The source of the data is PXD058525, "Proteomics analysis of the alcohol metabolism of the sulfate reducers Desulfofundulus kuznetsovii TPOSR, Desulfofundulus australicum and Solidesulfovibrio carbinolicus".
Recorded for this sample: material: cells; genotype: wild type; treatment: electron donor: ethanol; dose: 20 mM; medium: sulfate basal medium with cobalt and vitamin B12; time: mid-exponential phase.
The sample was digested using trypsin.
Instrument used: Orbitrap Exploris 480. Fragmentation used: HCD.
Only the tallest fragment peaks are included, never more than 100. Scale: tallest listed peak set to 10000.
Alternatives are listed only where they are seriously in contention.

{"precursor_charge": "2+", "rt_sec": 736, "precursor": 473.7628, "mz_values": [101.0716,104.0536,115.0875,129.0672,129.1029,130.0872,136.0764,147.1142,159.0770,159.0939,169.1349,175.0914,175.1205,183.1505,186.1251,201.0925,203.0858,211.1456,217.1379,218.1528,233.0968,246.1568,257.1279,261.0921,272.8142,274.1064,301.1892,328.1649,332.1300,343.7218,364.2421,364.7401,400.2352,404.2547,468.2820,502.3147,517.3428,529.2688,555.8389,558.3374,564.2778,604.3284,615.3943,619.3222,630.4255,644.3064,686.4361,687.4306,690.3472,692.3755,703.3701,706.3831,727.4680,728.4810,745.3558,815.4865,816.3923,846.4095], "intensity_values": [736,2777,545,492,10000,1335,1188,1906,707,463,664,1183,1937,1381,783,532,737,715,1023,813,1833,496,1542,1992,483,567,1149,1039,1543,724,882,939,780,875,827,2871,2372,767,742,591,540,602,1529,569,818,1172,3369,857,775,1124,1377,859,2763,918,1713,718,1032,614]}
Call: MEALAAGRK, probability 0.99
Mass error: +4.7 ppm
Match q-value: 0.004
Stretches of unproven order: A5-G7
Assigned peaks: 129.1029 -> y1-18, 686.4361 -> y7, 502.3147 -> y5, 104.0536 -> immonium M, 261.0921 -> b2, 147.1142 -> y1, 233.0968 -> a2, 332.1300 -> b3, 615.3943 -> y6, 130.0872 -> y1-17, 644.3064 -> b7, 343.7218 -> y7^2, 815.4865 -> y8